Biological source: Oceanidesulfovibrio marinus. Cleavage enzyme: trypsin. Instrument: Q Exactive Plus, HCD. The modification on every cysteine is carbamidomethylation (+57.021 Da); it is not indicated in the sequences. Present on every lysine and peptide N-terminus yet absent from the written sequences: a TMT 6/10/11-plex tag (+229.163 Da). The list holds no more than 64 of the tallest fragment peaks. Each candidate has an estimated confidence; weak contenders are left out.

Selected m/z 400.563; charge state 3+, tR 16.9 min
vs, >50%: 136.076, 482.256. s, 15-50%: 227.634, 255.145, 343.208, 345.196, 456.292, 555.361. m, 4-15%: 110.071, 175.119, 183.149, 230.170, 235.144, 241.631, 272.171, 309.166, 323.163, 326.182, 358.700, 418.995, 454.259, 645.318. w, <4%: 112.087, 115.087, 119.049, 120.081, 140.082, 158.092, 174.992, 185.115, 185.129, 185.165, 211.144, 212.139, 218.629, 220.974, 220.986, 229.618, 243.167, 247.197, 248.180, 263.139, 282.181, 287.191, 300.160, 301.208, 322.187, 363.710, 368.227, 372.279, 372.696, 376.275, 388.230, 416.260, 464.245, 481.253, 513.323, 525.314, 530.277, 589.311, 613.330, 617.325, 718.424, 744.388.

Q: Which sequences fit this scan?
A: DHYVIAPR
Match confidence: 0.99

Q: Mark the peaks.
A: 136.076 immonium Y; 482.256 b2; 456.292 y4; 555.361 y5; 255.145 y2-17; 345.196 b1; 343.208 y3; 175.119 y1; 241.631 b2(2+); 323.163 b3(2+); 645.318 b3; 454.259 a2; 272.171 y2; 110.071 immonium H; 235.144 internal YV-28; 326.182 y3-17; 230.170 tag ion; 464.245 b2-18; 718.424 y6; 617.325 a3; 158.092 y1-17; 263.139 internal YV; 372.696 b4(2+); 185.129 internal IA; 282.181 internal IAP; 112.087 immonium R-17; 744.388 b4

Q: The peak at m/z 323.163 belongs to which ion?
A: The ion observed at m/z 323.163 is b3(2+). It represents the first 3 residues (DHY), charge 2+.

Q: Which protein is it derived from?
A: N-acetyltransferase (DQK91_07260, A0A6P1ZIR3), residues 48 to 55.

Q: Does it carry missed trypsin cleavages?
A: No missed sites.